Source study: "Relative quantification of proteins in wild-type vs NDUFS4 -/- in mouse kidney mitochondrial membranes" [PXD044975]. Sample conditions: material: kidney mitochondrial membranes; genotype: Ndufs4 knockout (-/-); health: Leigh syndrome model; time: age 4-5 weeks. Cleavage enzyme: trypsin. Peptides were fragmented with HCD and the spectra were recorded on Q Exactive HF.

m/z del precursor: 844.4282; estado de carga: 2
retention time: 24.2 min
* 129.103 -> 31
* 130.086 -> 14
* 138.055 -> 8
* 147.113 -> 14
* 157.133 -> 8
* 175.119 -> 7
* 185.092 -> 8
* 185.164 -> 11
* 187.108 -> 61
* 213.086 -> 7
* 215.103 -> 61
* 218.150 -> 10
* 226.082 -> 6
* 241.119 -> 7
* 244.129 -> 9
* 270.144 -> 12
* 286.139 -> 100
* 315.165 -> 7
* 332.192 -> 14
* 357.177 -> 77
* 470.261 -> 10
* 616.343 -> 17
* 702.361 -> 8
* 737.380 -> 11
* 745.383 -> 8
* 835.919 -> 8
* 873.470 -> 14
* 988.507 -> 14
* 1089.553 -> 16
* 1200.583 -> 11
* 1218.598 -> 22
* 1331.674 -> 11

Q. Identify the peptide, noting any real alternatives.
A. DVAAIETDKEGVQNAK 0.99

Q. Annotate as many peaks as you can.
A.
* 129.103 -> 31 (y(1)-18)
* 130.086 -> 14 (y(1)-17)
* 138.055 -> 8 (unassigned)
* 147.113 -> 14 (y(1))
* 157.133 -> 8 (unassigned)
* 175.119 -> 7 (unassigned)
* 185.092 -> 8 (unassigned)
* 185.164 -> 11 (unassigned)
* 187.108 -> 61 (a(2))
* 213.086 -> 7 (unassigned)
* 215.103 -> 61 (b(2))
* 218.150 -> 10 (y(2))
* 226.082 -> 6 (unassigned)
* 241.119 -> 7 (unassigned)
* 244.129 -> 9 (internal-DK)
* 270.144 -> 12 (unassigned)
* 286.139 -> 100 (b(3))
* 315.165 -> 7 (y(3)-17)
* 332.192 -> 14 (y(3))
* 357.177 -> 77 (b(4))
* 470.261 -> 10 (b(5))
* 616.343 -> 17 (y(6))
* 702.361 -> 8 (unassigned)
* 737.380 -> 11 (y(14)(2+))
* 745.383 -> 8 (y(7))
* 835.919 -> 8 (precursor-17(2+))
* 873.470 -> 14 (unassigned)
* 988.507 -> 14 (y(9))
* 1089.553 -> 16 (y(10))
* 1200.583 -> 11 (y(11)-18)
* 1218.598 -> 22 (y(11))
* 1331.674 -> 11 (y(12))

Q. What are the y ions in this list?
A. y1, y2, y3, y6, y7, y9, y10, y11, y12 and y14.

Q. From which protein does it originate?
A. Hexokinase-1 (Hk1, P17710), residues 394 to 409.